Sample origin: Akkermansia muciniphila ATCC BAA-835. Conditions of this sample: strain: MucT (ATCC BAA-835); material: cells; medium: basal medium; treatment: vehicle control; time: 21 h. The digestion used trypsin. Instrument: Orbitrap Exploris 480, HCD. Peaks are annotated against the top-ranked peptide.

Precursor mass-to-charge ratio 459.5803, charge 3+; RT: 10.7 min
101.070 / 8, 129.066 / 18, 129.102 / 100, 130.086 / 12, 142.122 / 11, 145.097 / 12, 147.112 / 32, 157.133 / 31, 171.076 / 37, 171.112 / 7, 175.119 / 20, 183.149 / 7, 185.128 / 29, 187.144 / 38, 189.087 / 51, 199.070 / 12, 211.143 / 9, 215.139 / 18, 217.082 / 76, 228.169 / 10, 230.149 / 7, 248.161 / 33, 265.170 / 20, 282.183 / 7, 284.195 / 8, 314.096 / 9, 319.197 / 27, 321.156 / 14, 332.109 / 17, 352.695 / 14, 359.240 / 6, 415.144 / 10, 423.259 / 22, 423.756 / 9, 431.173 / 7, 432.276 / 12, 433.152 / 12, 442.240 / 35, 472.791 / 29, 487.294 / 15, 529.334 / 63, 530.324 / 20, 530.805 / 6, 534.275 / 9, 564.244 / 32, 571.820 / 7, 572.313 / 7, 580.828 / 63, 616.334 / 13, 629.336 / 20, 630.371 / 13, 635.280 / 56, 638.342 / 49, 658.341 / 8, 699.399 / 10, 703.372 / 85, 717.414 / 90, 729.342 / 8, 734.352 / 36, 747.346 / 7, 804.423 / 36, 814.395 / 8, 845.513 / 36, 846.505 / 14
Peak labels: {"147.11": "y1 +K", "248.16": "y2 +T", "319.20": "y3 +A", "432.28": "y4 +L", "529.33": "y5 +P", "265.17": "y5++", "717.41": "y7 +ST", "845.51": "y8 +K", "423.26": "y8++", "472.79": "y9++ +V", "580.83": "y11++ +TD", "638.34": "y12++ +D", "217.08": "b2 +TD", "433.15": "b4 +TD", "747.35": "b7 +VKS", "129.10": "y1-H2O", "130.09": "y1-NH3", "230.15": "y2-H2O", "699.40": "y7-H2O", "571.82": "y11-H2O++", "572.31": "y11-NH3++", "629.34": "y12-H2O++", "199.07": "b2-H2O", "415.14": "b4-H2O", "729.34": "b7-H2O", "189.09": "a2", "157.13": "int. LA-CO", "183.15": "int. PL-CO", "185.13": "int. LA", "211.14": "int. PL", "228.17": "int. VK", "282.18": "int. PLA", "314.10": "int. DTD-H2O", "332.11": "int. DTD", "431.17": "int. DTDV"}
Possible sequences: {"TDTDVKSTPLATK": "firm, 99%"}
PTMs: none | Molecular formula: C58H101N15O23 | Calculated mass: 1375.7195 Da | Error: -0.3 ppm | Intensity explained: 61% | Bond coverage: 11 of 12 | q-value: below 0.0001 | Organism: Akkermansia muciniphila | Measured neutral mass: 1375.719 Da
Likely co-fragmented peptide: LTSEQAIR, charge 2, m/z 459.26; its peaks: y1 175.12, b2 215.14, y3 359.24, y4 487.29, y6 703.37, y7 804.42